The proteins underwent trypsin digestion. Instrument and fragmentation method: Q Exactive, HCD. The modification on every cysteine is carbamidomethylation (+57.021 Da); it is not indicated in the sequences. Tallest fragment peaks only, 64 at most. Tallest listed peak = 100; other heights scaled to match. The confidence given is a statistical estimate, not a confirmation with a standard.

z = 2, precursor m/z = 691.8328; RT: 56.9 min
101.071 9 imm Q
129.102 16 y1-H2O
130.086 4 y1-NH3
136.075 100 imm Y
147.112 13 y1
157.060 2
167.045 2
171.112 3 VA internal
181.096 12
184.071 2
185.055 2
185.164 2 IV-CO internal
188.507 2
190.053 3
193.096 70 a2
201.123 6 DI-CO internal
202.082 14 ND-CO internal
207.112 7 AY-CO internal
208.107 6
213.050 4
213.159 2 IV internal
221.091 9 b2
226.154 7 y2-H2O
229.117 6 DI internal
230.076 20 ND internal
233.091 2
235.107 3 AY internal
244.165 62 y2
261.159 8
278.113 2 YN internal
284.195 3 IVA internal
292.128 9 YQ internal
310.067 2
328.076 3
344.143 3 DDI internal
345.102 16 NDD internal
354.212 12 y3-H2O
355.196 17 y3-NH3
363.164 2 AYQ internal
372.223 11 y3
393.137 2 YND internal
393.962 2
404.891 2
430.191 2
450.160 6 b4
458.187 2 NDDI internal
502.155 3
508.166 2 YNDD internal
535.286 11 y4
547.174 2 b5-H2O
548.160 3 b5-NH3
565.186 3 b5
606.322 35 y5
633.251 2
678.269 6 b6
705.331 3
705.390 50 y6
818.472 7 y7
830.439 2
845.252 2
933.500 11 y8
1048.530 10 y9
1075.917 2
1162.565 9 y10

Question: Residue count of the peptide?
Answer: Residues: 12.

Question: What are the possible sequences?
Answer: GYNDDIVAYQPK 99%

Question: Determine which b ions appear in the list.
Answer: b2, b4, b5 and b6.

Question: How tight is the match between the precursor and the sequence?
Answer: Error -0.3 ppm vs. calculated m/z 691.8330.

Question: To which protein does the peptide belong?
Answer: Protein disulfide-isomerase (Bma-pdi-3, A0A0J9Y434), residues 199 to 210 (shared; other genes: 2).